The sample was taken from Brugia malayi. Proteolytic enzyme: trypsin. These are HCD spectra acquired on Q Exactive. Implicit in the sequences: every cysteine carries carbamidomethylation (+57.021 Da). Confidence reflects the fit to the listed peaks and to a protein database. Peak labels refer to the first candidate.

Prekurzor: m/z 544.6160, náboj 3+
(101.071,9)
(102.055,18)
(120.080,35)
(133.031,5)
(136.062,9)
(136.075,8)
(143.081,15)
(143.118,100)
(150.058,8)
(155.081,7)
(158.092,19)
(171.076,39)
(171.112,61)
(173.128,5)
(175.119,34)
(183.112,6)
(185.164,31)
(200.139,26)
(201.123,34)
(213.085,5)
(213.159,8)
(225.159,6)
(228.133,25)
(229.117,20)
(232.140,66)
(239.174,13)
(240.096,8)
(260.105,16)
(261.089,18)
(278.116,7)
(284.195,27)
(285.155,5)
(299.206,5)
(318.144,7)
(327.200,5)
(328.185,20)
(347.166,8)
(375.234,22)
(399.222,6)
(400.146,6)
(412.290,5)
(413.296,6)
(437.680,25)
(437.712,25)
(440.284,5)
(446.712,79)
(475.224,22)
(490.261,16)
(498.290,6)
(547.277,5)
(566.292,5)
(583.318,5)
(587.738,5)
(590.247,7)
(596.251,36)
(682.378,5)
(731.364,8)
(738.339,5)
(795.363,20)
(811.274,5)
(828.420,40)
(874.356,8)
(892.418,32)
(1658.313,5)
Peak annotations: 175.119 [y1], 375.234 [y3], 490.261 [y4], 738.339 [y6], 795.363 [y7], 892.418 [y8], 446.712 [y8++], 731.364 [y13++], 171.112 [b2], 284.195 [b3], 498.290 [b5], 158.092 [y1-NH3], 828.420 [y8-CH4SO], 437.712 [y8-H2O++], 143.118 [a2], 328.185 [internal-LVD], 102.055 [imm E]
Suggested sequence: AVLVDLEPGTM[Oxidation]DSIR, 99%
Theoretical neutral mass: 1630.8236 Da
Share of listed intensity explained: 46%
Cleavages seen: 9 of 14
Neutral mass: 1630.826 Da